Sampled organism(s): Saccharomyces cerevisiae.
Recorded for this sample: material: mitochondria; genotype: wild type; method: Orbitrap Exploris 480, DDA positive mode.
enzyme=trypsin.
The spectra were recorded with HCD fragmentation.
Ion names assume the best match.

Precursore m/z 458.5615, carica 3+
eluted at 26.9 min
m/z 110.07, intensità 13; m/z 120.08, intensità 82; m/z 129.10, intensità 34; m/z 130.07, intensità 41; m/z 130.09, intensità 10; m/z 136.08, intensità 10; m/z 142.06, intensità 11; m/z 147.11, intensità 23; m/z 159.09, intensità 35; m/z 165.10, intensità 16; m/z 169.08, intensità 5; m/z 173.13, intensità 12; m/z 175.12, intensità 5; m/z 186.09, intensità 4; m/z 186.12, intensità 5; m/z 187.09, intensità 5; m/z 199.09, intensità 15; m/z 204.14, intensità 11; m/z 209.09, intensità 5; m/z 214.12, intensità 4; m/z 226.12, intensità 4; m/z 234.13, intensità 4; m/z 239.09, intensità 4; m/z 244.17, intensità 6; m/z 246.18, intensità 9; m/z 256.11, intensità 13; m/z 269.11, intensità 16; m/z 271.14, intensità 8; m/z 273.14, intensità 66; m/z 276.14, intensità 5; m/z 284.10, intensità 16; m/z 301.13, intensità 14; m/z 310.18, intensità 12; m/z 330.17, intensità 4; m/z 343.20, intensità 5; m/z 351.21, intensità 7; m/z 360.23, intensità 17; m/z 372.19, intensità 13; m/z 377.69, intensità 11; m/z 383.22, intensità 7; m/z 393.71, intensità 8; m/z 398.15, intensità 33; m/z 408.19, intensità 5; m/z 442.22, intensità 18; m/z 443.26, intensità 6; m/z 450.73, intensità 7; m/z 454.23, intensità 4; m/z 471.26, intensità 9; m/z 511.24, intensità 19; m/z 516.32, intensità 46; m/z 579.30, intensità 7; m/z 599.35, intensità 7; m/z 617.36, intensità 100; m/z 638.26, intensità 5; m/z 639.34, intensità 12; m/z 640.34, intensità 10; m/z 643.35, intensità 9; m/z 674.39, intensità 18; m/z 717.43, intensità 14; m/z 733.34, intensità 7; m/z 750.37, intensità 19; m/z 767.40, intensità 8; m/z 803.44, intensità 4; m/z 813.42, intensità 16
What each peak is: 147.11 y1; 204.14 y2; 351.21 y3; 579.30 y5; 269.11 b2; 398.15 b3; 511.24 b4; 129.10 y1-H2O; 130.09 y1-NH3; 186.12 y2-H2O; 733.34 y7-NH3; 110.07 immonium H; 120.08 immonium F
Top hit: MHELIGNNNFGK, probability 0.99
Formula: C59H92N18O18S
Theoretical neutral mass: 1372.6558 Da
Intensity explained: 27%
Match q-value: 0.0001
Protein match: Large ribosomal subunit protein mL49 (IMG2, P25642)
Residues: 52-63
Observed mass: 1372.663 Da